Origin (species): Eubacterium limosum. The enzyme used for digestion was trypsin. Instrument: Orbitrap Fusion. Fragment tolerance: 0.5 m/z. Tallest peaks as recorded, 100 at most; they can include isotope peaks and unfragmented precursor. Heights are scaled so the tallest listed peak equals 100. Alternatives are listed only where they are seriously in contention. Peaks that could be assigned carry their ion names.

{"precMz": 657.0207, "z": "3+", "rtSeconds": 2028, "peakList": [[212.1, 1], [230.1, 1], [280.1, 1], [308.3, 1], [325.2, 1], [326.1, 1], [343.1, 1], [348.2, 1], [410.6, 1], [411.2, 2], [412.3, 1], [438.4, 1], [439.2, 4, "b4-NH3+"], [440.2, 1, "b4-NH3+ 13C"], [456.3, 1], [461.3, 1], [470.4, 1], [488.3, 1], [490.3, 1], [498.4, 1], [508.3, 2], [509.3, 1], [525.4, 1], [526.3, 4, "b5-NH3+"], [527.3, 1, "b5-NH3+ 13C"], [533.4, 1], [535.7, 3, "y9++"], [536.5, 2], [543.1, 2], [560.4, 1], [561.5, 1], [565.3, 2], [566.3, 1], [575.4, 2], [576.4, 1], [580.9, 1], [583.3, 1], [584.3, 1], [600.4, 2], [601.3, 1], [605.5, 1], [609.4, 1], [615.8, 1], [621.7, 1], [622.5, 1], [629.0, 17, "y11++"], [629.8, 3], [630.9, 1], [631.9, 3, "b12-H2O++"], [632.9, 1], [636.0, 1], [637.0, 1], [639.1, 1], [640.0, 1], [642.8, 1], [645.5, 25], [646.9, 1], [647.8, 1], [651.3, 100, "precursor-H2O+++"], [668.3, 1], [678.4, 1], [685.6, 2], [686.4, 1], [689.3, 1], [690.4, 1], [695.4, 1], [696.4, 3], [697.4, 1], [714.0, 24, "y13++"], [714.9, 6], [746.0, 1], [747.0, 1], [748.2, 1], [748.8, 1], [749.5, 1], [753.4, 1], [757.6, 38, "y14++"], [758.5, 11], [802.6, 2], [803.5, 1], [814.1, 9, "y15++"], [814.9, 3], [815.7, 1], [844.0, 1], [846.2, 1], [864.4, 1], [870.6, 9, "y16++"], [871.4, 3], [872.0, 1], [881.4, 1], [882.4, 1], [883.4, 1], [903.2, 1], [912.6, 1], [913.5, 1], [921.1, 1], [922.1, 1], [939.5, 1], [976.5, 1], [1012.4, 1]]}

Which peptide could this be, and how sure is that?
QTLLSGLGEMHLEVISNK, high, 99%

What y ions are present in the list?
y9, y11, y13, y14, y15 and y16.

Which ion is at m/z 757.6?
Identity of m/z 757.6: y14++ - the last 14 residues (SGLGEMHLEVISNK), charge 2+.

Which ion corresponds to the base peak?
m/z 651.3 is precursor-H2O+++: the whole peptide after loss of water.